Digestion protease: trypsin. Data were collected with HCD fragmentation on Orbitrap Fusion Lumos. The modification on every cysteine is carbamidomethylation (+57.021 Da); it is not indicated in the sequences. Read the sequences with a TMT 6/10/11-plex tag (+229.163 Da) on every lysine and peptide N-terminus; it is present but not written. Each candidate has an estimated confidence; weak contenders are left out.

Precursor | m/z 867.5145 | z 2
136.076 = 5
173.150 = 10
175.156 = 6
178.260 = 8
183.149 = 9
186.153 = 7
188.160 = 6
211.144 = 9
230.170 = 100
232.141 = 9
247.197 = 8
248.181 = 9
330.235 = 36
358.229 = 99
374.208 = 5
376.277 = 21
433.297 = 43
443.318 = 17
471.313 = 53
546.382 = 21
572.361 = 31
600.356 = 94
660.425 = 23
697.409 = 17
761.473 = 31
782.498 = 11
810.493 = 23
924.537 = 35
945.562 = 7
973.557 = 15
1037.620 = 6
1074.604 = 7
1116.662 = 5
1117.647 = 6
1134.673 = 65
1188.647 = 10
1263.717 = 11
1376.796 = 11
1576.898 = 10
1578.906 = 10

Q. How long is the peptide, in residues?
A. Peptide length = 11 residues.

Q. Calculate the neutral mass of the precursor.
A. 1733.014 Da = 2 × (m/z − 1.00728).

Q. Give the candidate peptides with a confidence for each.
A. QLEPIYTNLGK, 99%

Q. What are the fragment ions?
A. 136.08 = imm. Y; 183.15 = internal-PI-CO; 211.14 = internal-PI; 230.17 = whole tag; 330.24 = a1; 358.23 = b1; 374.21 = internal-PIY; 376.28 = y1; 433.30 = y2; 443.32 = a2; 471.31 = b2; 546.38 = y3; 572.36 = a3; 600.36 = b3; 660.43 = y4; 697.41 = b4; 761.47 = y5; 782.50 = a5; 810.49 = b5; 924.54 = y6; 945.56 = a6; 973.56 = b6; 1037.62 = y7; 1074.60 = b7; 1116.66 = y8-H2O; 1117.65 = y8-NH3; 1134.67 = y8; 1188.65 = b8; 1263.72 = y9; 1376.80 = y10

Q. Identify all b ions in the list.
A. b1, b2, b3, b4, b5, b6, b7 and b8.

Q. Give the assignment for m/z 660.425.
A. The peak at m/z 660.425 is y4: the last 4 residues (NLGK), charge 1+.